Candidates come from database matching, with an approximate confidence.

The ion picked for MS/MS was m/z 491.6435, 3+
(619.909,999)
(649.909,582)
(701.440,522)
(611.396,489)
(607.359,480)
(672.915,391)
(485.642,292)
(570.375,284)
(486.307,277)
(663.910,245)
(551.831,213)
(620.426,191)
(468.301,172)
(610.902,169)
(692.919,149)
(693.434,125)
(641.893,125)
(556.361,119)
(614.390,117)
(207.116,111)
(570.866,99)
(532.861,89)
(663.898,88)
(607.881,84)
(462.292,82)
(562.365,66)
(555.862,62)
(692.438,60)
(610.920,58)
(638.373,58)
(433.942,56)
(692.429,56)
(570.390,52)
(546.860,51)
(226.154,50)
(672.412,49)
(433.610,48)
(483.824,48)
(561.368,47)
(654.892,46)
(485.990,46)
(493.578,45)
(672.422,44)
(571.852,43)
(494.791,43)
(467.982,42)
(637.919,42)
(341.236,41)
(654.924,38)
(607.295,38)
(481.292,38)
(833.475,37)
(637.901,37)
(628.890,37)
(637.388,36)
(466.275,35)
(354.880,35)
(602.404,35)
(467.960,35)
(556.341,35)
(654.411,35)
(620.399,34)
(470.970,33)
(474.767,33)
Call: AYVARLSARPKIK
Confidence: 99%
Modifications: none; Precursor mass error: +6.7 ppm; Intensity explained: 49%; Bonds covered: 6 of 12; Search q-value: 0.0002; Order not fixed by the main ion series: A4-R9, P10-K11
Marked peaks: 570.375 [y10++], 619.909 [y11++], 701.440 [y12++], 467.960 [y12+++], 494.791 [b9++], 607.359 [b11++], 663.910 [b12++], 561.368 [y10-H2O++], 610.902 [y11-H2O++], 611.396 [y11-NH3++], 692.429 [y12-H2O++], 692.919 [y12-NH3++], 654.892 [b12-H2O++], 207.116 [a2+], 485.642 [parent-H2O+++], 226.154 [internal-PK]

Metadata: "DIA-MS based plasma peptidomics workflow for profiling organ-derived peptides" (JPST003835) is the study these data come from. Source species: Mus musculus. Sample details: material: liver; extract: endogenous peptide extract. No protease was added before measurement. The instrument in this experiment was timsTOF HT.